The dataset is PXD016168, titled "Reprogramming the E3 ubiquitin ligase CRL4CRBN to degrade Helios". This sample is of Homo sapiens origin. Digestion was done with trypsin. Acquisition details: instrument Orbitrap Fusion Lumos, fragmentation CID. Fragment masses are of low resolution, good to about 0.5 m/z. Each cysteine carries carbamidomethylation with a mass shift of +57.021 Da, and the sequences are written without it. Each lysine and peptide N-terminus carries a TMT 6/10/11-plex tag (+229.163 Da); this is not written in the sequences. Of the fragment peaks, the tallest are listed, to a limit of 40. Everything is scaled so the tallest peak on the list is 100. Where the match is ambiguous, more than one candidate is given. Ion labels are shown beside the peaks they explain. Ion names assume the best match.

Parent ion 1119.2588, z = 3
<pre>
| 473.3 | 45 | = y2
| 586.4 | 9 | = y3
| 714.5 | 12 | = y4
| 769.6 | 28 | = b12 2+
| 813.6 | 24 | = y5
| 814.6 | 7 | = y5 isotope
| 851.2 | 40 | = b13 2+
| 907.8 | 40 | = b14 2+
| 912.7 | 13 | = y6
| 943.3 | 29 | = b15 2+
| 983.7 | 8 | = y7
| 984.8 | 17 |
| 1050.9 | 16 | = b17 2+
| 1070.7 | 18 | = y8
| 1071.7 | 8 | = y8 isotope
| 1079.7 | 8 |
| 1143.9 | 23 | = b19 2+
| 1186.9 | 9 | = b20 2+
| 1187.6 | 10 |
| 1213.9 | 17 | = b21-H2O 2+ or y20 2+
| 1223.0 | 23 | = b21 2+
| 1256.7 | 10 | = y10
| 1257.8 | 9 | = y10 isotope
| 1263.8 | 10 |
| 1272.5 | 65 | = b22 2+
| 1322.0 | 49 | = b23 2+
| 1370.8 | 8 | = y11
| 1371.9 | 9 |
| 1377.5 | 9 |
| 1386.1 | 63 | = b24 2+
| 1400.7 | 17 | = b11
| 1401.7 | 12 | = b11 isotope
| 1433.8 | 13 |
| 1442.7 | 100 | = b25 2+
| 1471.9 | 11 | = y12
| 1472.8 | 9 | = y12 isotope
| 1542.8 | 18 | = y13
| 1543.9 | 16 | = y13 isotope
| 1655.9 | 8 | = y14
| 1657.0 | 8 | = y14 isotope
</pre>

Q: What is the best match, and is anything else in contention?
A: TGASYYGEQTLHYIATNGESAVVQLPK
Assignment confidence: 99%

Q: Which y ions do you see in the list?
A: y2, y3, y4, y5, y6, y7, y8, y10, y11, y12, y13 and y14.

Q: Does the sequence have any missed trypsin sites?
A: No missed sites.

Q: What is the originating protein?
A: Eukaryotic translation initiation factor 2A (EIF2A, Q9BY44), residues 246 to 272.